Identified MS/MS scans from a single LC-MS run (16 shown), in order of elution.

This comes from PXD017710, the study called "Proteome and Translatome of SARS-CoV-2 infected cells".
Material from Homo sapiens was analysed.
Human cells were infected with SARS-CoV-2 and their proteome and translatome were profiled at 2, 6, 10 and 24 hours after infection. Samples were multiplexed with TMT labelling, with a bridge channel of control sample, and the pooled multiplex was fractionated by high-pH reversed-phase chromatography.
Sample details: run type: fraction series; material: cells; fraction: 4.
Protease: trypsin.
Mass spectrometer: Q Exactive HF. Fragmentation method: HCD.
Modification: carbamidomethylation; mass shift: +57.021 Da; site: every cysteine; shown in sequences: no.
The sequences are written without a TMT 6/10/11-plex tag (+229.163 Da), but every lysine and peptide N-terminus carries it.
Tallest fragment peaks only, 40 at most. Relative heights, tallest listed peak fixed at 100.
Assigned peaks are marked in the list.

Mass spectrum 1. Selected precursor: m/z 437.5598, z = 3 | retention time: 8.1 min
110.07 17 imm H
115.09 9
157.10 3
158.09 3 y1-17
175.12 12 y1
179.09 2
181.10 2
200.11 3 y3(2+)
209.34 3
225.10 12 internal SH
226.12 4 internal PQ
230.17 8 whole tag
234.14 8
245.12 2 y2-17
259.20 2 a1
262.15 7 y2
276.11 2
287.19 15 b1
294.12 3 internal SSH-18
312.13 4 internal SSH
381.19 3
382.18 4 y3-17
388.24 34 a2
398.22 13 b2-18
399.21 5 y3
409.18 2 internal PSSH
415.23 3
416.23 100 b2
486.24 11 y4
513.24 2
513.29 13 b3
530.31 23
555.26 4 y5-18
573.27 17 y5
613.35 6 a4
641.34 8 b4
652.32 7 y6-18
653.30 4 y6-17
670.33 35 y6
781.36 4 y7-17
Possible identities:
1. GEPQPSSHSR, 99%
PTMs: only the fixed ones
Monoisotopic mass: 1309.6578 Da
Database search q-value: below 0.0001
Order not fixed by the main ion series: none

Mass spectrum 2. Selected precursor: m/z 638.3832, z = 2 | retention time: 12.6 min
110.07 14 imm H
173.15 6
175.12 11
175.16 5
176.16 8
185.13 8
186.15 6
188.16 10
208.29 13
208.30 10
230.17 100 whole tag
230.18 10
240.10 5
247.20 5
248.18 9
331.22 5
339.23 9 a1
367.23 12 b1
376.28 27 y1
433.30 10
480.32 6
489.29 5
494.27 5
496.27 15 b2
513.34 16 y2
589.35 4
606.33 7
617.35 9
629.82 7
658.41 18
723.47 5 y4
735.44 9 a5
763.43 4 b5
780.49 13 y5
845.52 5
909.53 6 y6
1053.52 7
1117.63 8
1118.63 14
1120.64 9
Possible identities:
1. HEGPLHK, 99%
PTMs: only the fixed ones
Monoisotopic mass: 1274.7501 Da
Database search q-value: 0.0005
Order not fixed by the main ion series: P4-L5

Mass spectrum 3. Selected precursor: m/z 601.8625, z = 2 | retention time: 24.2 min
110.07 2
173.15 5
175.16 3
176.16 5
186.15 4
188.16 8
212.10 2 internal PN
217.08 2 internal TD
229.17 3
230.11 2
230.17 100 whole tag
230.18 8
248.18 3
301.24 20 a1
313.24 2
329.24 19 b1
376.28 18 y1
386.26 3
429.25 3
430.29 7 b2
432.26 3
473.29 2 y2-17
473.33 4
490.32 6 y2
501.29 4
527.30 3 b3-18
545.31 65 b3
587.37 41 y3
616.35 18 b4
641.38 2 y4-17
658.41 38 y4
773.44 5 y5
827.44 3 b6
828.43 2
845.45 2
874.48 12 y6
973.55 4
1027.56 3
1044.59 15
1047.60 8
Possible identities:
1. VTDAPNK, 99%
PTMs: only the fixed ones
Monoisotopic mass: 1201.7072 Da
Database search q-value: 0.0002
Order not fixed by the main ion series: none

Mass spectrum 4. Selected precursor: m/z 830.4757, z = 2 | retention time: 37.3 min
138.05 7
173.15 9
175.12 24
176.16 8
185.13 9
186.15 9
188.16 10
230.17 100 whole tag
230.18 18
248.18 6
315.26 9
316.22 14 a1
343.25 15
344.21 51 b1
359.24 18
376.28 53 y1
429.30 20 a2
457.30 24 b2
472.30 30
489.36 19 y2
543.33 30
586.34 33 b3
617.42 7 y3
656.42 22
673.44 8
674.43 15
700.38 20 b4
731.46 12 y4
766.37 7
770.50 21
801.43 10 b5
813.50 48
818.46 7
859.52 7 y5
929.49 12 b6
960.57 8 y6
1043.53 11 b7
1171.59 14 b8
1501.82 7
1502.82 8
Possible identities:
1. NLENTQNQIK, 99%
PTMs: only the fixed ones
Monoisotopic mass: 1658.9357 Da
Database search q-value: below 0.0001
Order not fixed by the main ion series: none

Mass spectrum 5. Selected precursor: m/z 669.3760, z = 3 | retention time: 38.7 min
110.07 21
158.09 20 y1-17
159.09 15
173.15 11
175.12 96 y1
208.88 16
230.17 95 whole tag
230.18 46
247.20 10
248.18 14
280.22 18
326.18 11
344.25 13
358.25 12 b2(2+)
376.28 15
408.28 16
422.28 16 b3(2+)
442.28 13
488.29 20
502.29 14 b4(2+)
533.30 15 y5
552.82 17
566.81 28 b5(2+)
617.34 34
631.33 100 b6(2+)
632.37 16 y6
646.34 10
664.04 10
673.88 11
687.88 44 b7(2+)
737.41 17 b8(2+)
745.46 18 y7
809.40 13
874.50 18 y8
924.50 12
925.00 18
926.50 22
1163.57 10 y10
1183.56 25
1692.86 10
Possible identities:
1. KQQCEELVTGTVR, 99%
PTMs: only the fixed ones
Monoisotopic mass: 2005.1032 Da
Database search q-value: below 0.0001
Order not fixed by the main ion series: K1-Q2, T9-V12

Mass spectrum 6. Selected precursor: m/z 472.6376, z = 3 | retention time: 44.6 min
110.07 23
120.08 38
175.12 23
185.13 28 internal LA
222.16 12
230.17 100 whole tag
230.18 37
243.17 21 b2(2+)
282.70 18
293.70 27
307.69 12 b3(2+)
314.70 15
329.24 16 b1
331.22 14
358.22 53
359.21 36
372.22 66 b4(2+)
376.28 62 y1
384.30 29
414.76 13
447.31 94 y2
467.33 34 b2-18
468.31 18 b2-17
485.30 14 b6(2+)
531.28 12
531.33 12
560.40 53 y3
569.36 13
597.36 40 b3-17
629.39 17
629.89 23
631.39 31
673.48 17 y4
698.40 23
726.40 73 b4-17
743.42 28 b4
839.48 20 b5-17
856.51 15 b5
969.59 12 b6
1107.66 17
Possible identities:
1. VREEILAK, 99%
PTMs: only the fixed ones
Monoisotopic mass: 1414.8913 Da
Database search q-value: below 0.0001
Order not fixed by the main ion series: none

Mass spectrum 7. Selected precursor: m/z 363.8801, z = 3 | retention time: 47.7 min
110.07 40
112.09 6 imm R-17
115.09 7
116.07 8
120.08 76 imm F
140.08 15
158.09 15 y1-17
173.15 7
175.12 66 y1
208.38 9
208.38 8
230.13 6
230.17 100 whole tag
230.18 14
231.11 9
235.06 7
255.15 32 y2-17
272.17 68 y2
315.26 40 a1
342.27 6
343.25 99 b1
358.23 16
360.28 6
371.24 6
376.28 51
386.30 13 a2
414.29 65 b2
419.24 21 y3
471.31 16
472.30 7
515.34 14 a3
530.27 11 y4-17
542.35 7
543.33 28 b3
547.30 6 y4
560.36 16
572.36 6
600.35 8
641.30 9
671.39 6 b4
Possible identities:
1. LAEQFPR, 99%
PTMs: only the fixed ones
Monoisotopic mass: 1088.6181 Da
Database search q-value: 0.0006
Order not fixed by the main ion series: none

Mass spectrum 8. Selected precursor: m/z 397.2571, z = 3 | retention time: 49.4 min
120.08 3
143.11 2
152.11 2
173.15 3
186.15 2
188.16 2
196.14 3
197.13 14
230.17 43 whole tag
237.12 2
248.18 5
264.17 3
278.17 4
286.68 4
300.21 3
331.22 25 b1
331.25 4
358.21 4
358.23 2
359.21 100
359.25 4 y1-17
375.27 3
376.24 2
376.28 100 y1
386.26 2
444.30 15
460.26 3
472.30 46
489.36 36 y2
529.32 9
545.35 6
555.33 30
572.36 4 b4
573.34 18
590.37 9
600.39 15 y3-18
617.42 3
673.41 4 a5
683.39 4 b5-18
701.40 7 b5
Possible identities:
1. TGIAEIK, 85%
PTMs: only the fixed ones
Monoisotopic mass: 1188.7484 Da
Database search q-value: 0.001
Order not fixed by the main ion series: G2-A4

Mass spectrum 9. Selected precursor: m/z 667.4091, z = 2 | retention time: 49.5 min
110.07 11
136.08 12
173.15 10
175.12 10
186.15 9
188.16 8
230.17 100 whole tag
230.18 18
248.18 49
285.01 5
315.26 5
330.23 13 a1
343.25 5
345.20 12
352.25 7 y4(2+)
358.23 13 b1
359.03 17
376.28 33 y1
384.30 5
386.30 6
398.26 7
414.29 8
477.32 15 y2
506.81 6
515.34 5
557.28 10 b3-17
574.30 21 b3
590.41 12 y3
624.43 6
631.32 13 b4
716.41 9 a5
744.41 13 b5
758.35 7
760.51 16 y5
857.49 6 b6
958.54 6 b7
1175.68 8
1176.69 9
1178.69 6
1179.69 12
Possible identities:
1. QTDGILTK, 99%
PTMs: only the fixed ones
Monoisotopic mass: 1332.8019 Da
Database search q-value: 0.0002
Order not fixed by the main ion series: T2-D3

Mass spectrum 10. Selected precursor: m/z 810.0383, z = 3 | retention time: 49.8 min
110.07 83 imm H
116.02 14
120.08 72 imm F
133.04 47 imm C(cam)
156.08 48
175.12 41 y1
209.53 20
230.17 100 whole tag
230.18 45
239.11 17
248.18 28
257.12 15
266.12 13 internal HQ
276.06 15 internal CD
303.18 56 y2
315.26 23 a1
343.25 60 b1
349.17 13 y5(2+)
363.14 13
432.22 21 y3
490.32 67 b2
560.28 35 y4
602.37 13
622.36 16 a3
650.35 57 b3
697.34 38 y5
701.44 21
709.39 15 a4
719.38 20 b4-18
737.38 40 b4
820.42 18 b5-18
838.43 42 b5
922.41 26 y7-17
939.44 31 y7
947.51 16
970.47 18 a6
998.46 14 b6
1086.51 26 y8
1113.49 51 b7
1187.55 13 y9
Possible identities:
1. LFCSTCDQTFQNHQEQR, 99%
PTMs: only the fixed ones
Monoisotopic mass: 2427.0899 Da
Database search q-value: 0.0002
Order not fixed by the main ion series: Q11-N12

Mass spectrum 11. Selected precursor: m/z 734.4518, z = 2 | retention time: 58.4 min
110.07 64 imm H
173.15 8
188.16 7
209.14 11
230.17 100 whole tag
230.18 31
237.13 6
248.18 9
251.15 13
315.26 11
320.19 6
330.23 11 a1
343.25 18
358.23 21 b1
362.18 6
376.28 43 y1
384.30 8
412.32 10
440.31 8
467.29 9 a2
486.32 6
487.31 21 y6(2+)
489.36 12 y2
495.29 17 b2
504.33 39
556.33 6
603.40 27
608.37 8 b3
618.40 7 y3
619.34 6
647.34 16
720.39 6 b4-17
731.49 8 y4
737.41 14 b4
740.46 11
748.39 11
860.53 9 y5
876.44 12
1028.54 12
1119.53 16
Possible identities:
1. QHLEIELK, 99%
PTMs: only the fixed ones
Monoisotopic mass: 1466.8863 Da
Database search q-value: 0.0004
Order not fixed by the main ion series: none
Further peaks fit a co-eluting peptide: IGSCTQQDVELHVQK [z=3] - y2 504.33, y3 603.40, b4 647.34, y4 740.46, b5 748.39, b6 876.44, b8 1119.53

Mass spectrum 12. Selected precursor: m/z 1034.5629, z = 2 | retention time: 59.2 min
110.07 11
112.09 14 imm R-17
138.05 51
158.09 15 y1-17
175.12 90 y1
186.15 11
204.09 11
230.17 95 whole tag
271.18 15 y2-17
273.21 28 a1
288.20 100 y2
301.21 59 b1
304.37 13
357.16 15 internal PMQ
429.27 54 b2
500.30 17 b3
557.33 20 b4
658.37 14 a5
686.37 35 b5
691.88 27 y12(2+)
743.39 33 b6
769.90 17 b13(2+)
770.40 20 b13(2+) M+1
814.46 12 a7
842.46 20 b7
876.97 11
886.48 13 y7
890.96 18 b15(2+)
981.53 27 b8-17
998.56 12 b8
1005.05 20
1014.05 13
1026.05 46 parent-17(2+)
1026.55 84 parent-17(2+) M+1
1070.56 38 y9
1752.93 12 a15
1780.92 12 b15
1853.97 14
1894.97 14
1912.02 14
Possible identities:
1. AQAGEGVRPSPMQLELR, 99%
PTMs: only the fixed ones
Monoisotopic mass: 2067.1098 Da
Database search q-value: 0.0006
Order not fixed by the main ion series: P9-S10, P11-Q13, L14-E15

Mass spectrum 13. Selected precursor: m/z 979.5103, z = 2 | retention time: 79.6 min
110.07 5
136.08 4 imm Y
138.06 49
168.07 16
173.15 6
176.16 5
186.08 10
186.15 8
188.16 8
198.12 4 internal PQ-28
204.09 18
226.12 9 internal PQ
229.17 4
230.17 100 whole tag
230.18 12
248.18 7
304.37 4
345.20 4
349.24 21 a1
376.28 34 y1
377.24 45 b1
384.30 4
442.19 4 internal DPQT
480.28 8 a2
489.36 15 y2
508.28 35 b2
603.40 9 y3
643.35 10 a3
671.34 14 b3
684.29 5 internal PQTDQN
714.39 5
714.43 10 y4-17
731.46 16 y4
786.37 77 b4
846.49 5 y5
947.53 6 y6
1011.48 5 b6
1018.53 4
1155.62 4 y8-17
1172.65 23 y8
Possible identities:
1. FMYDPQTDQNIK, 99%
PTMs: only the fixed ones
Monoisotopic mass: 1957.0021 Da
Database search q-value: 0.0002
Order not fixed by the main ion series: P5-Q6

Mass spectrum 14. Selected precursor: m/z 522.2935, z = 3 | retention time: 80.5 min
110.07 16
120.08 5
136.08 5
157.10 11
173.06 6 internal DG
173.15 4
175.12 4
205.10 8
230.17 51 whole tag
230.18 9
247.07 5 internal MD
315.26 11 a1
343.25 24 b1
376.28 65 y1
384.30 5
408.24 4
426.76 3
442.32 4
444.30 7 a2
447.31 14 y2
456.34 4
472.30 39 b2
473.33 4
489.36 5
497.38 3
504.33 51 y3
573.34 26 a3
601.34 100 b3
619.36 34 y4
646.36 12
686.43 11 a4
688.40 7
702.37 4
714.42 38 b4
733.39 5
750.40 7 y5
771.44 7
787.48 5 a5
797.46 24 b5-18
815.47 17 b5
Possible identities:
1. LEELTMDGAK, 99%
PTMs: only the fixed ones
Monoisotopic mass: 1563.8584 Da
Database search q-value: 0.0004
Order not fixed by the main ion series: none

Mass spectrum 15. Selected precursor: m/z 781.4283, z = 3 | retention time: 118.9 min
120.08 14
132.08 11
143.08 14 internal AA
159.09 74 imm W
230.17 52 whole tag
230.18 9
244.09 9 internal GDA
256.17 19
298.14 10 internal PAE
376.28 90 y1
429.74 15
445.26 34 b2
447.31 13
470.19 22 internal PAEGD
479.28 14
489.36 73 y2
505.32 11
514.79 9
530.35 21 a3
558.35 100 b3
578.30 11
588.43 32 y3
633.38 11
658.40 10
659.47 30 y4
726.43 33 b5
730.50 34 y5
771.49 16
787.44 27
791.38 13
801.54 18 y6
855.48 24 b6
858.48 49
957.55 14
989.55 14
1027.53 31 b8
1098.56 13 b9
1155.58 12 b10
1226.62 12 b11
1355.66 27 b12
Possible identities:
1. SQLPAEGDAGAEWAAAVLK, 99%
PTMs: only the fixed ones
Monoisotopic mass: 2341.2684 Da
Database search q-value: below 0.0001
Order not fixed by the main ion series: S1-Q2, P4-A5, G7-D8
Further peaks fit a co-eluting peptide: LSVEEAVAAGVVGGEIQEK [z=3] - y2 505.32, y3 633.38, b4 658.40, b5 787.44, b6 858.48, b7 957.55, y7 989.55

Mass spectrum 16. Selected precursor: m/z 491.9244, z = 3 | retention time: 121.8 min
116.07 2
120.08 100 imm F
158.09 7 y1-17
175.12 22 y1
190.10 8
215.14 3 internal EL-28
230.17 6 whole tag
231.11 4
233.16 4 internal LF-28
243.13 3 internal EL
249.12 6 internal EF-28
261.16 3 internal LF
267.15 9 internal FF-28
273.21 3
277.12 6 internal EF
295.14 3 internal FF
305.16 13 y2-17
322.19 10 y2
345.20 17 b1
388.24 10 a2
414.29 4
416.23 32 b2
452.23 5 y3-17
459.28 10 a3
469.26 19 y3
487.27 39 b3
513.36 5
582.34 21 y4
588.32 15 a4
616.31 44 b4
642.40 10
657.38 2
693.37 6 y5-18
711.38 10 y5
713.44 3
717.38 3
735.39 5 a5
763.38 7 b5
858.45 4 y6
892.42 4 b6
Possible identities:
1. DAAEFELFFR, 99%
PTMs: only the fixed ones
Monoisotopic mass: 1472.7503 Da
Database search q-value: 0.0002
Order not fixed by the main ion series: none